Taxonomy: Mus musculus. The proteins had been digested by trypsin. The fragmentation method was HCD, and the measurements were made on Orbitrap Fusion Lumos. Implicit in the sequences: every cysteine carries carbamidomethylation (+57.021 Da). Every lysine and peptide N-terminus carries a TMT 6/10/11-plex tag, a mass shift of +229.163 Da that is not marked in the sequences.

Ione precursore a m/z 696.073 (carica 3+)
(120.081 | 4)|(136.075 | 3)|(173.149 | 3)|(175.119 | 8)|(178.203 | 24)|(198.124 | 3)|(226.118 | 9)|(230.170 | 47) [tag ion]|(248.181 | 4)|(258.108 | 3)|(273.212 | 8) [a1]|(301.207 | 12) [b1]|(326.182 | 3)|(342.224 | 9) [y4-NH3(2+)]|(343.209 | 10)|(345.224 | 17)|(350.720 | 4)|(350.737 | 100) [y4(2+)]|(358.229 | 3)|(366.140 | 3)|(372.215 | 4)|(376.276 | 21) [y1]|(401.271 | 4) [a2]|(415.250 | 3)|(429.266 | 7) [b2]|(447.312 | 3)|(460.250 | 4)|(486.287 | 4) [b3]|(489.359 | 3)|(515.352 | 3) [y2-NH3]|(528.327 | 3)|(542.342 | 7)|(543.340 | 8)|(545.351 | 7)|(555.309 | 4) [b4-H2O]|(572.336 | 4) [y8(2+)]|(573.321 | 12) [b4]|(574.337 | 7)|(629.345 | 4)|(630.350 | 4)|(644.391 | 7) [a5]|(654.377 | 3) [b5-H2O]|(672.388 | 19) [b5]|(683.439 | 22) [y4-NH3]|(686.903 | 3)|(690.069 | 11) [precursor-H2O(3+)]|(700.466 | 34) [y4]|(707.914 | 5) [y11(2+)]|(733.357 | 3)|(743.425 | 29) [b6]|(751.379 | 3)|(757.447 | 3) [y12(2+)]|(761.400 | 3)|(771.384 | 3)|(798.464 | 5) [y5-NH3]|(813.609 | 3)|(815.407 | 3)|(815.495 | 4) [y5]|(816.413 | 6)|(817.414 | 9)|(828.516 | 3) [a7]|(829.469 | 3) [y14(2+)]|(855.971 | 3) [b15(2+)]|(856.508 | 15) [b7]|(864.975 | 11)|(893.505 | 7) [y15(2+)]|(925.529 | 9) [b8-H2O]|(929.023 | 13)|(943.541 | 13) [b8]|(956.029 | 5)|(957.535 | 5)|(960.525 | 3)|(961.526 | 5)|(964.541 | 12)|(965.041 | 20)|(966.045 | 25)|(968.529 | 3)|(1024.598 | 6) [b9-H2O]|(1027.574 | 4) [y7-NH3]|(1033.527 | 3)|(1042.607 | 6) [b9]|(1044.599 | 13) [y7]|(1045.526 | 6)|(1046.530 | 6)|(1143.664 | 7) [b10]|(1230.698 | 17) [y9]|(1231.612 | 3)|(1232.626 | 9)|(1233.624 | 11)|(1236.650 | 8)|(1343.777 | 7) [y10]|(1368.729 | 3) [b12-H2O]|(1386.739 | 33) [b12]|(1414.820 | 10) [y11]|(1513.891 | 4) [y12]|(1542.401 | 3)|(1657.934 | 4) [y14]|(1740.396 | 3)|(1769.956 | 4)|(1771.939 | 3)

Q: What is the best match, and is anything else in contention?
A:
* AQGSVALSVTQDPARK (very high)

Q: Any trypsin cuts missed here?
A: Yes, 1; the enzyme did not cut after R15.

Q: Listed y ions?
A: y1, y4, y5, y7, y8, y9, y10, y11, y12, y14 and y15.

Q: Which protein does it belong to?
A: 3-hydroxyanthranilate 3,4-dioxygenase (Haao, Q78JT3), residues 267 to 282.

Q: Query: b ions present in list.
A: b1, b2, b3, b4, b5, b6, b7, b8, b9, b10, b12 and b15.